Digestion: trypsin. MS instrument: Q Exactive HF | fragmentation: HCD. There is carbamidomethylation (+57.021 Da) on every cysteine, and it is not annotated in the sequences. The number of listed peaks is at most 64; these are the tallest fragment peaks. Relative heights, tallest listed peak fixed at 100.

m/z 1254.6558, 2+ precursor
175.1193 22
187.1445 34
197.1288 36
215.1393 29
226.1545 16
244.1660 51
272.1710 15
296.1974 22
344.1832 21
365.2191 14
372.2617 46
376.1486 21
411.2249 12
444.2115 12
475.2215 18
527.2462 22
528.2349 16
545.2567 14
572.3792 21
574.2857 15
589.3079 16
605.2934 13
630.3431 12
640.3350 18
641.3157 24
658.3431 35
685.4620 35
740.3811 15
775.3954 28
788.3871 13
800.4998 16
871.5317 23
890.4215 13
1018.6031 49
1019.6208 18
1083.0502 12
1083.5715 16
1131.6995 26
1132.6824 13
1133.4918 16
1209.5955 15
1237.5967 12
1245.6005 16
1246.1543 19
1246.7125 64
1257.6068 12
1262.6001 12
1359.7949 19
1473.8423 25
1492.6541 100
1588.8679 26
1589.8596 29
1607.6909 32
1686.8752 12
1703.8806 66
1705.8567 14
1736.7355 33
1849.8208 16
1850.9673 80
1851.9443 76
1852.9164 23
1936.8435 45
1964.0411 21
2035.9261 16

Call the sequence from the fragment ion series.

In neutral form, the 2+ precursor at m/z 1254.6558 has a mass of 2507.297 Da.

y series, reading in from the C-terminus, initial value water plus a proton (19.018):
y2 244.1660: +225.1482 = a gap that fits K + P (order open)
y3 372.2617: +128.0957 = K
y5 572.3792: +200.1175 = a gap that fits L/I + S, or T + V (order open)
y6 685.4620: +113.0828 = L/I
y7 800.4998: +115.0378 = D
y8 871.5317: +71.0319 = A
y9 1018.6031: +147.0714 = F
y10 1131.6995: +113.0964 = L/I
y11 1246.7125: +115.0130 = D
y12 1359.7949: +113.0824 = L/I
y13 1473.8423: +114.0474 = N
y14 1588.8679: +115.0256 = D
y15 1703.8806: +115.0127 = D
y16 1850.9673: +147.0867 = F
y17 1964.0411: +113.0738 = L/I
From the last y ion up to MH+: 544.26 = unidentified residues

b series, read from the N-terminus, beginning at a proton (1.007):
b2 215.1393: +214.1320 = a gap that fits L/I + T (order open)
b3 344.1832: +129.0439 = E
b5 545.2567: +201.0735 = a gap that fits N + S (order open)
b6 658.3431: +113.0864 = L/I
b ion 1262.6001: +604.2570 = unidentified residues

From these steps alone: [214.1320 Da]E[201.0735 Da]LFDDNLDLFADL[200.1175 Da]K[225.1482 Da]. Each L may be isoleucine.

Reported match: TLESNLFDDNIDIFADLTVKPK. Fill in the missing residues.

Gap 214.1320 -> TL (214.132)
Gap 201.0735 -> SN (201.075)
Gap 200.1175 -> TV (200.116)
Gap 225.1482 -> PK (225.148)
The peptide's calculated mass is 2507.280 Da.

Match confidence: 99%
Ions assigned:
- a2, 187.1445
- b2-18, 197.1288
- b2, 215.1393
- y2-18, 226.1545
- y2, 244.1660
- b3, 344.1832
- y3, 372.2617
- int LESN, 444.2115
- b5-18, 527.2462
- b5-17, 528.2349
- b5, 545.2567
- y5, 572.3792
- b6-18, 640.3350
- b6-17, 641.3157
- b6, 658.3431
- y6, 685.4620
- b7-17, 788.3871
- y7, 800.4998
- y8, 871.5317
- y9, 1018.6031
- y19(2+), 1083.0502
- y10, 1131.6995
- parent-17(2+), 1246.1543
- y11, 1246.7125
- b11, 1262.6001
- y12, 1359.7949
- y13, 1473.8423
- y14, 1588.8679
- y14 isotope, 1589.8596
- y15-17, 1686.8752
- y15, 1703.8806
- y16, 1850.9673
- y17, 1964.0411